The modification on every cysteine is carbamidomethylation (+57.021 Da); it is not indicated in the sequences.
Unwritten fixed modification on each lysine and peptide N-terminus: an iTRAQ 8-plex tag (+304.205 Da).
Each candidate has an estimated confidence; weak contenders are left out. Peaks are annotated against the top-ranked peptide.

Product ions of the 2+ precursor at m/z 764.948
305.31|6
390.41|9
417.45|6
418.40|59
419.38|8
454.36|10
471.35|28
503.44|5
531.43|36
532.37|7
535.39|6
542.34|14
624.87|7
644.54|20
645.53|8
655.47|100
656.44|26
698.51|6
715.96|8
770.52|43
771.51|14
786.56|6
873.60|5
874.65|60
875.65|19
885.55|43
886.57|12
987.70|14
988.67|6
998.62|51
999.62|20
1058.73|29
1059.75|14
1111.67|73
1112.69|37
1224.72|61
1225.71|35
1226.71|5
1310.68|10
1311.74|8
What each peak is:
m/z 390.41: a1
m/z 418.40: b1
m/z 419.38: b1 iso1
m/z 454.36: y4-NH3
m/z 471.35: y4
m/z 503.44: a2
m/z 531.43: b2
m/z 532.37: b2 iso1
m/z 542.34: y5
m/z 644.54: b3
m/z 645.53: b3 iso1
m/z 655.47: y6
m/z 656.44: y6 iso1
m/z 770.52: y7
m/z 771.51: y7 iso1
m/z 874.65: b5
m/z 875.65: b5 iso1
m/z 885.55: y8
m/z 886.57: y8 iso1
m/z 987.70: b6
m/z 988.67: b6 iso1
m/z 998.62: y9
m/z 999.62: y9 iso1
m/z 1058.73: b7
m/z 1059.75: b7 iso1
m/z 1111.67: y10
m/z 1112.69: y10 iso1
Leading candidate: LLLDDLAPAQR
Conf.: probable, 90%
Cleavages seen: 7 of 10 | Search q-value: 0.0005 | Protein match: rRNA methyltransferase 1, mitochondrial (Mrm1, D3ZK81) | Order taken from the database: P8-R11

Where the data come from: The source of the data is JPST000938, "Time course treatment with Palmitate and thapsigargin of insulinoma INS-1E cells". The specimen is from Rattus rattus. Recorded for this sample: material: INS-1E insulinoma cells; strain: INS-1E. Proteolysis was carried out with trypsin. Tandem mass spectra were obtained on LTQ Orbitrap Velos by means of CID fragmentation. Expect fragment mass errors of up to 0.5 m/z.